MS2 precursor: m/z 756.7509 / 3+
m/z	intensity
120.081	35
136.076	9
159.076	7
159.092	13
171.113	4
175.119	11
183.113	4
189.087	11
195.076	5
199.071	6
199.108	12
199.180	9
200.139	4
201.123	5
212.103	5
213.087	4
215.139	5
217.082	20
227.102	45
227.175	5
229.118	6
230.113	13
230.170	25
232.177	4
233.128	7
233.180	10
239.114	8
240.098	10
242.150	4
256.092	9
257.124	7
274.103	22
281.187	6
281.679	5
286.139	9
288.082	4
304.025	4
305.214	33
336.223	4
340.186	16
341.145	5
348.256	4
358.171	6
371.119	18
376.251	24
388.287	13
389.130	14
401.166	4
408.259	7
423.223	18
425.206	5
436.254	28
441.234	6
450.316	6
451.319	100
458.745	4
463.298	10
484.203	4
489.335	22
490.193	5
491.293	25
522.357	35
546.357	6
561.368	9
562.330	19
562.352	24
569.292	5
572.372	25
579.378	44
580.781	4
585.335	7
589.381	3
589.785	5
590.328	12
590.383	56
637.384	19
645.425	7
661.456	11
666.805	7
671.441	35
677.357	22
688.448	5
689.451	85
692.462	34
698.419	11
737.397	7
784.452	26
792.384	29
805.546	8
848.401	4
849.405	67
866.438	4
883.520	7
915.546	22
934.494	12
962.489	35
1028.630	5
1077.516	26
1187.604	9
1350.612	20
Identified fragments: 451.319 is y1 +K[+304.2071], 579.378 is y2 +Q, 692.462 is y3 +L, 805.546 is y4 +L, 491.293 is b1 +[+304.2071]-W, 562.330 is b2 +A, 677.357 is b3 +D, 792.384 is b4 +D, 849.405 is b5 +G, 962.489 is b6 +L, 1077.516 is b7 +D, 1350.612 is b10 +TGD, 561.368 is y2-H2O, 562.352 is y2-NH3, 281.679 is y2-NH3(2+), 463.298 is a1, 934.494 is a6, 256.092 is int. DTG-H2O, 274.103 is int. DTG, 286.139 is int. DGL, 288.082 is int. DDG, 389.130 is int. DTGD, 401.166 is int. DDGL, 159.092 is immonium W, 305.214 is tag ion
Best candidate: [+304.2071]-WADDGLDTGDLLLQK[+304.2071] [0.99]
PTMs: a TMTpro tag on the N-terminus and a TMTpro tag on K15 | Intensity explained: 39% | Bonds covered: 12 of 14 | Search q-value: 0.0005 | Observed mass: 2267.231 Da | Order not shown by the fragments: T8-D10

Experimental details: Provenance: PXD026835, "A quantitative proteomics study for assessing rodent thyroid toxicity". Sample from Rattus norvegicus. Sample details: strain: Wistar (RjHan:WI), male; material: liver; fraction: 2. Digest: trypsin. Precursors were fragmented using HCD; instrument: Q Exactive HF.